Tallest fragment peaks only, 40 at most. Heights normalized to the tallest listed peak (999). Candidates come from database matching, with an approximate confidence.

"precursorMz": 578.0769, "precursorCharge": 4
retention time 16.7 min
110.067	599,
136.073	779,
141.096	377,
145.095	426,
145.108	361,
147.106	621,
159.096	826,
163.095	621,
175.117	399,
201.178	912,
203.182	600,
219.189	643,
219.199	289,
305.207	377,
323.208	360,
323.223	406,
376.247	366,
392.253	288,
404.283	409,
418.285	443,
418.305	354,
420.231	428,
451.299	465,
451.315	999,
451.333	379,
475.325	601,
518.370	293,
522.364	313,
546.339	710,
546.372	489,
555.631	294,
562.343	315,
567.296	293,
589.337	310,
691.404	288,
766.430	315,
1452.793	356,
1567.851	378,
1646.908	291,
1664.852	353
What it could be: no reliable match
Precursor neutral mass: 2308.278 Da

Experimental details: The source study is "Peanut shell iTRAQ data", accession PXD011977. The material is from Arachis hypogaea. Conditions of this sample: run type: fraction series; material: shell; extract: high-pH reversed-phase peptide fraction; itraq channels: mixed treatment conditions. Protein cleavage by trypsin. For these measurements the instrument was TripleTOF 5600.